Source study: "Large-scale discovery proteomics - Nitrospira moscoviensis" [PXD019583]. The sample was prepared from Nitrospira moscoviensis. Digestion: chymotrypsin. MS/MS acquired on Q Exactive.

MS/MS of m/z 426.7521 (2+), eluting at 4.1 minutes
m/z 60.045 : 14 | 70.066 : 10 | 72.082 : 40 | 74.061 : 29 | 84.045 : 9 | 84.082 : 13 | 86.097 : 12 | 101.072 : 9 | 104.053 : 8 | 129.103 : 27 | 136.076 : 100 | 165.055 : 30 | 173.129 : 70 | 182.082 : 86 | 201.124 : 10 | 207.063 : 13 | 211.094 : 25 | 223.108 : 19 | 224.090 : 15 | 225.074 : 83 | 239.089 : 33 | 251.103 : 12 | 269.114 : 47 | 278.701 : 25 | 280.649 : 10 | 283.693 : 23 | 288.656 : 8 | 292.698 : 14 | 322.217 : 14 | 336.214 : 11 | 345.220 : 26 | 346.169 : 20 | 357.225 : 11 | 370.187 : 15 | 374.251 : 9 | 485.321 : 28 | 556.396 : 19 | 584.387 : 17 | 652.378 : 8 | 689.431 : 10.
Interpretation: TVRKVSY
Chance of being right: 99%
Formula: C38H65N11O11; Precursor error: +3.7 ppm; Backbone bonds with an ion: 5 of 6; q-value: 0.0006; Protein match: Large ribosomal subunit protein bL19 (rplS, A0A0K2GG95); Location: 59-65; Taxon: Nitrospira moscoviensis
Fragment matches: 182.082 y1, 269.114 y2, 652.378 y5, 201.124 b2, 357.225 b3, 485.321 b4, 584.387 b5, 292.698 b5²⁺, 336.214 b6²⁺, 251.103 y2-H2O, 283.693 b5-H2O²⁺, 74.061 a1, 173.129 a2, 556.396 a5, 60.045 Imm-S, 72.082 Imm-V, 84.082 Imm-K-NH3, 136.076 Imm-Y